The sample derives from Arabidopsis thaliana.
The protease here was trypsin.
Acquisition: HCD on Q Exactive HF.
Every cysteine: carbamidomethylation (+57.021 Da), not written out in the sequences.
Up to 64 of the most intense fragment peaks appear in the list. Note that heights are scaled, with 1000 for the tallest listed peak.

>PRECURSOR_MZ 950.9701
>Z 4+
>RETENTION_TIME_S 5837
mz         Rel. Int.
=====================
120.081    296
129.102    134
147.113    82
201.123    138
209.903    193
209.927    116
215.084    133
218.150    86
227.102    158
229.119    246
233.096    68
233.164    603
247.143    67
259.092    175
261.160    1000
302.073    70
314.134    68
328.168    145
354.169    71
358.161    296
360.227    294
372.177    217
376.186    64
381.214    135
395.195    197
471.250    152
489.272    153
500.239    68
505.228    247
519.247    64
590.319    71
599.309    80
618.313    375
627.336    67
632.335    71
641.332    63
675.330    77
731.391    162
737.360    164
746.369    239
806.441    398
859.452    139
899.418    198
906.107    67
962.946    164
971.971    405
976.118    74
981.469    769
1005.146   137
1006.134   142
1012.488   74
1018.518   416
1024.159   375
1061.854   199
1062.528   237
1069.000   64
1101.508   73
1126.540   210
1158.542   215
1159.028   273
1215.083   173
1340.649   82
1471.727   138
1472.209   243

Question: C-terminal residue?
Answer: Lysine, symbol K.

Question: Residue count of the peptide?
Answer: The peptide has 35 residues.

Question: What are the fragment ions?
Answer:
147.113 y1 +K
218.150 y2 +A
381.214 y3 +Y
806.441 y7
1018.518 y9 +PD
737.360 y14^2+
971.971 y18^2+
1101.508 y20^2+ +CV
1158.542 y21^2+ +N
1215.083 y22^2+ +L
906.107 y25^3+ +SSL
981.469 y27^3+ +PE
1005.146 y28^3+ +A
1024.159 y29^3+ +G
1061.854 y30^3+ +L
261.160 b2 +IF
360.227 b3 +V
489.272 b4 +E
618.313 b5 +E
731.391 b6 +L
859.452 b8 +GA
129.102 y1-H2O
201.123 y2-NH3
1012.488 y19-H2O^2+
233.164 a2
590.319 a5
227.102 PE internal
229.119 VE internal
247.143 FV internal
259.092 EE internal
314.134 PES internal
354.169 EEL-H2O internal
358.161 VEE internal
372.177 EEL internal
376.186 FVE internal
505.228 FVEE internal
627.336 PESSLL internal
120.081 imm(F)

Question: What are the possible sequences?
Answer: IFVEELGAPESSLLNCVPKEDFGGGHPDPNLTYAK
How sure: firm